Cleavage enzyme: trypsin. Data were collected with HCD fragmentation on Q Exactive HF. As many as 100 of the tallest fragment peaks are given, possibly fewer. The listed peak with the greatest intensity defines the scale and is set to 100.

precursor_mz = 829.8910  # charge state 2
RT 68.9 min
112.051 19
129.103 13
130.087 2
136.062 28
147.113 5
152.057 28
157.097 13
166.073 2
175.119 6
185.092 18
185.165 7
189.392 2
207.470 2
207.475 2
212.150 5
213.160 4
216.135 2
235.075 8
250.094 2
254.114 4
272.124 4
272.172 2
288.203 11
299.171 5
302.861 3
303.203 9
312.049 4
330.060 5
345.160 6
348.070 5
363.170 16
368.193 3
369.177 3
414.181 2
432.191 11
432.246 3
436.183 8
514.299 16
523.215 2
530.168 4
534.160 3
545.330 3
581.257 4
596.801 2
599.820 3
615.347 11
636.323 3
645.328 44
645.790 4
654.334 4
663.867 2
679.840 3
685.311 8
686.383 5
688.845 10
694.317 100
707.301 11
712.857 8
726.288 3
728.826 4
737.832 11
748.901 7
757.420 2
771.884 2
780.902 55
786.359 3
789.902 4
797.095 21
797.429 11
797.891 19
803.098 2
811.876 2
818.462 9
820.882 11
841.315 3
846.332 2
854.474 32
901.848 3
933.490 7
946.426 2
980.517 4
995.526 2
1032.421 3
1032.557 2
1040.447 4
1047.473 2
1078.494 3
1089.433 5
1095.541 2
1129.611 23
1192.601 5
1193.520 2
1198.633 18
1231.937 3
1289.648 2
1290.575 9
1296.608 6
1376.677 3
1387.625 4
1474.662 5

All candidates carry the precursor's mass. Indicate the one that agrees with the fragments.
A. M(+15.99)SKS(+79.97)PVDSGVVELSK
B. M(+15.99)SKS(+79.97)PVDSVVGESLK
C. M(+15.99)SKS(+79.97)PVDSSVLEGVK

Answer: C
Tally of matched b and y ions: 12 for A, 12 for B and 16 for C.

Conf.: 0.99
Matched peaks:
780.902 precursor-H3PO4²⁺
1129.611 y11
797.891 precursor-CH4SO²⁺
1198.633 y12-H3PO4
363.170 b3
129.103 y1-H2O
707.301 b13²⁺
432.191 b4-H3PO4
820.882 precursor-H2O²⁺
303.203 y3
818.462 y8
712.857 y13²⁺
235.075 b2
933.490 y9
345.160 b3-H2O
1296.608 y12
147.113 y1
299.171 b3-CH4SO
530.168 b4
432.246 y4
545.330 y5
599.820 y12-H3PO4²⁺
841.315 b7
726.288 b6
130.087 y1-NH3
663.867 y13-H3PO4²⁺
1032.557 y10